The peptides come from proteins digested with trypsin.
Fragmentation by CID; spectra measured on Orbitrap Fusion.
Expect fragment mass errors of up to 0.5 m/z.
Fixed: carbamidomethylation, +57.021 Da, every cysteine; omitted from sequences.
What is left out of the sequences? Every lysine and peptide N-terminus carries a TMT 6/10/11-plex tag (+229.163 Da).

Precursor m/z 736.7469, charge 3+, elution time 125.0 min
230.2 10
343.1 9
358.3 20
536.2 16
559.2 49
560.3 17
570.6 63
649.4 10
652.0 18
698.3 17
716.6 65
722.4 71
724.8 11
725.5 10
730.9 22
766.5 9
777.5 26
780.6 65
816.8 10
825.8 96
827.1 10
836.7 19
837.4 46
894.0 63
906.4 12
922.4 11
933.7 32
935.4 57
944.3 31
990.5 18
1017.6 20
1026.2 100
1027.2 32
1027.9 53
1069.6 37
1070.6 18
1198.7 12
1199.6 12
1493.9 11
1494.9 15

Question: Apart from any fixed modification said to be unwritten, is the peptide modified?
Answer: The answer is no.

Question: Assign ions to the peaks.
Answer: b_1 = 343.1, b_4++ = 358.3, y_4 = 536.2, b_3 = 559.2, b_3 13C = 560.3, b_8++ = 570.6, y_5 or y_10++ = 649.4, b_9++ = 652.0, b_10++ = 716.6, p-H2O+++ = 730.9, y_6 = 777.5, b_11++ = 780.6, y_13++ = 825.8, b_12++ = 837.4, b_13++ = 894.0, y_7 = 906.4, y_15++ = 933.7, b_14++ = 944.3, b_15++ = 1017.6, y_8 = 1069.6, y_8 13C = 1070.6, y_9 = 1198.7, y_12 = 1493.9

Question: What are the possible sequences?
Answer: ITDRPVVEYEQLLTFR
Certainty: 99%

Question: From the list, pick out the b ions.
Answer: b1, b3, b4, b8, b9, b10, b11, b12, b13, b14 and b15.